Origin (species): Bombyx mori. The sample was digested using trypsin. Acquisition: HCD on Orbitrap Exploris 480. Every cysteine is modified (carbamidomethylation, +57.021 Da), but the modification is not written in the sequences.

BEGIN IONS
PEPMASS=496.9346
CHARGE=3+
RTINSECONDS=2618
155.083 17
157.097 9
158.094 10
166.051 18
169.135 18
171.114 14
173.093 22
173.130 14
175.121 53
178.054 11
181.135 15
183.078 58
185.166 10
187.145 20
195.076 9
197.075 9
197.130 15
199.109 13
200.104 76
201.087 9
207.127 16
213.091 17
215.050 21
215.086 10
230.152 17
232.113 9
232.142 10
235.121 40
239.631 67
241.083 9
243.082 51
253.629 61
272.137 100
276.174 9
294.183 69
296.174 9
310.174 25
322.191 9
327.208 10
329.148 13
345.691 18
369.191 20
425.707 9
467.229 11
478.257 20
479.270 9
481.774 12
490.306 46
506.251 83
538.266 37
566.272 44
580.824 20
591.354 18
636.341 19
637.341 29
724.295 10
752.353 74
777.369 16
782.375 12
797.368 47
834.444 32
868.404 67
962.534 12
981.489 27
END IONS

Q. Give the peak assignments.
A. y2 +FK = 294.183 | y3 2+ +V = 197.130 | y4 +P = 490.306 | y5 +T = 591.354 | y7 +NE = 834.444 | y8 +K = 962.534 | y8 2+ = 481.774 | y10 2+ +PT = 580.824 | b2 +AQ = 200.104 | b3 +E = 329.148 | y2-H2O = 276.174 | y11-H2O 2+ = 636.341 | b2-NH3 = 183.078 | b6-H2O = 637.341 | int PTK = 327.208

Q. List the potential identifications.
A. AQEPTKNETPVFK (0.90)

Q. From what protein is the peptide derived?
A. Immulectin (692630, Q7Z1E5), residues 237 to 249.

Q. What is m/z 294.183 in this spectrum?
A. That peak, m/z 294.183, is y2: the last 2 residues (FK), charge 1+.

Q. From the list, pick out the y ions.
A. y2, y3, y4, y5, y7, y8 and y10.